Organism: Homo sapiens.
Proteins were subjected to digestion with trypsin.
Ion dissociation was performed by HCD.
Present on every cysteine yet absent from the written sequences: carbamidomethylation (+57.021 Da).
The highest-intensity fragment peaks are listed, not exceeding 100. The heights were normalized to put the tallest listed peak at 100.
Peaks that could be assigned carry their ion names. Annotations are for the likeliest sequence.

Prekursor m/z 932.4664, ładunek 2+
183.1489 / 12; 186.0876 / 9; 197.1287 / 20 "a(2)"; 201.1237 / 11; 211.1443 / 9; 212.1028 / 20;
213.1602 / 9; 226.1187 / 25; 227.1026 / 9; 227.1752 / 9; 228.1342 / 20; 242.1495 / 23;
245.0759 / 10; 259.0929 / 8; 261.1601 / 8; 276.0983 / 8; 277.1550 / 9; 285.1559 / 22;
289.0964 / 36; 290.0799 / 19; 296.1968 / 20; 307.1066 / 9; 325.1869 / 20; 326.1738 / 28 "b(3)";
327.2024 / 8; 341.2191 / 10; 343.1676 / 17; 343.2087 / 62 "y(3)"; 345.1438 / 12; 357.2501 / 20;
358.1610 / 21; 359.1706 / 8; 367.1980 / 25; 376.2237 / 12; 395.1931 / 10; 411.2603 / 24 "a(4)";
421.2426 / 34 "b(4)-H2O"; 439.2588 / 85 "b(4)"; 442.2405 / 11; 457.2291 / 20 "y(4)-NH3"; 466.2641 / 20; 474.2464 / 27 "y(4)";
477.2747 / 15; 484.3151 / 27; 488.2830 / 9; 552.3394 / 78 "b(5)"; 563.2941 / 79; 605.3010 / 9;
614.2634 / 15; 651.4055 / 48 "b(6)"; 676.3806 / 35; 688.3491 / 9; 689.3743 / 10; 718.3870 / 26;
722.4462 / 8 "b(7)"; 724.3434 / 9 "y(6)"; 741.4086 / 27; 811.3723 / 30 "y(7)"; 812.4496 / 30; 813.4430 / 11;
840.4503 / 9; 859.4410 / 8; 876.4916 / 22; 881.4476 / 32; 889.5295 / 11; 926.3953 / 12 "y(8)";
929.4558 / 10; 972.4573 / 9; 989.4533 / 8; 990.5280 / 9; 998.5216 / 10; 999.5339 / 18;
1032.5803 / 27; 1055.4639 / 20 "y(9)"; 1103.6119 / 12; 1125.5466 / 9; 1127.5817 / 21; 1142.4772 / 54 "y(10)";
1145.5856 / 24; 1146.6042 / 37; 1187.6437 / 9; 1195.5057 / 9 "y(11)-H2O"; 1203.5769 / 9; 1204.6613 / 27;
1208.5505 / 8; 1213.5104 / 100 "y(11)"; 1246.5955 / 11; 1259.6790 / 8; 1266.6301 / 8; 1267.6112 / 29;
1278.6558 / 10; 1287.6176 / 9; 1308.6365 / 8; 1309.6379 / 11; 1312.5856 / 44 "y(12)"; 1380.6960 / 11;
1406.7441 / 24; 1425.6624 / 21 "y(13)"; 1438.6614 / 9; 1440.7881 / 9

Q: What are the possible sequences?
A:
1. (pyro)-QLTLLVASEDSSYMPAR 0.99

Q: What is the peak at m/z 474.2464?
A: m/z 474.2464 is due to y(4), that is, the last 4 residues (MPAR), charge 1+.

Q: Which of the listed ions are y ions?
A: y3, y4, y6, y7, y8, y9, y10, y11, y12 and y13.